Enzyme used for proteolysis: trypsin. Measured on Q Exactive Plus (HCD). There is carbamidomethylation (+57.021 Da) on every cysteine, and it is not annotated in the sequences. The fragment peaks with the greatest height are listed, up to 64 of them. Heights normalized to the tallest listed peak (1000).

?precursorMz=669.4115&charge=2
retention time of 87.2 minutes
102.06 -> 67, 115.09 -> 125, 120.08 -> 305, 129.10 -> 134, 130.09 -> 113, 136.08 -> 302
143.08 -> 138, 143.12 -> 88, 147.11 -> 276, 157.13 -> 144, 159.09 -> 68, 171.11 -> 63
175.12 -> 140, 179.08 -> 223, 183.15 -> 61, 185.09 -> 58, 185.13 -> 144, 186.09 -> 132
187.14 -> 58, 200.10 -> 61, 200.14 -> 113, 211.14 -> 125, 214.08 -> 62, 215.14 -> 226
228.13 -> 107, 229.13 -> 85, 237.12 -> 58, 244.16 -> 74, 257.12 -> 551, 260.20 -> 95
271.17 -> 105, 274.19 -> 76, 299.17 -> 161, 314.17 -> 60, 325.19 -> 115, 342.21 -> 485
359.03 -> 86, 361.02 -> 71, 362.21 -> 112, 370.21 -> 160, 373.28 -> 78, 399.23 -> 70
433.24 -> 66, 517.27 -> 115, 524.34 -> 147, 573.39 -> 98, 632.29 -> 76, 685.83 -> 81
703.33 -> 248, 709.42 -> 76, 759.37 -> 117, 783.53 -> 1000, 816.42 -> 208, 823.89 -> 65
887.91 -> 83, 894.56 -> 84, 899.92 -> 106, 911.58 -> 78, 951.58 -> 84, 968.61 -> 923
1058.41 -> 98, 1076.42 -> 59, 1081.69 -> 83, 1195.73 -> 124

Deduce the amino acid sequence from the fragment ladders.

Neutral precursor mass: 1336.808 Da, from m/z 669.4115 at charge 2+.

y-ion ladder, read starting at the C-terminus, from H2O plus a proton (19.018):
y1 147.11: +128.09 = K
y2 260.20: +113.09 = L/I
y3 373.28: +113.08 = L/I
y5 573.39: +200.11 = a gap, perhaps L/I + S, or T + V
y7 783.53: +210.14 = a gap, perhaps L/I + P
y8 911.58: +128.05 = Q
y9 968.61: +57.03 = G
y10 1081.69: +113.08 = L/I
y? 1195.73: +114.04 = perhaps N, or G + G
From the last y ion up to MH+: 142.09 = perhaps A + A

b fragments, read from the N-terminus, starting with one proton (1.007):
b2 143.08: +142.07 = perhaps A + A
b3 200.10: +57.02 = G
b4 257.12: +57.02 = G
b5 370.21: +113.09 = L/I

Reading, N- to C-terminus: <142.07>GGLGQ<210.14><200.11>LLK (unresolved stretches are given as masses). Leu and Ile weigh the same, so both are written L.

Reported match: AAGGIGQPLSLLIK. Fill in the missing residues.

142.07 Da is AA, whose residues add up to 142.074.
210.14 Da is PL, whose residues add up to 210.137.
200.11 Da is SL, whose residues add up to 200.116.
Calculated mass 1336.808 Da; observed 1336.808 Da.

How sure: almost certain, 99%
Fragment annotation:
a2 115.09
y1-H2O 129.10
y1-NH3 130.09
b2 143.08
internal GI-CO 143.12
y1 147.11
internal GI 171.11
internal PL-CO 183.15
internal GQ 186.09
b3 200.10
internal PL 211.14
internal GGI 228.13
a4 229.13
b4 257.12
y2 260.20
internal IGQ 299.17
a5 342.21
b5 370.21
y3 373.28
internal PLSLL 524.34
y5 573.39
y7 783.53
y8-NH3 894.56
y8 911.58
y9-NH3 951.58
y9 968.61
y10 1081.69
y12 1195.73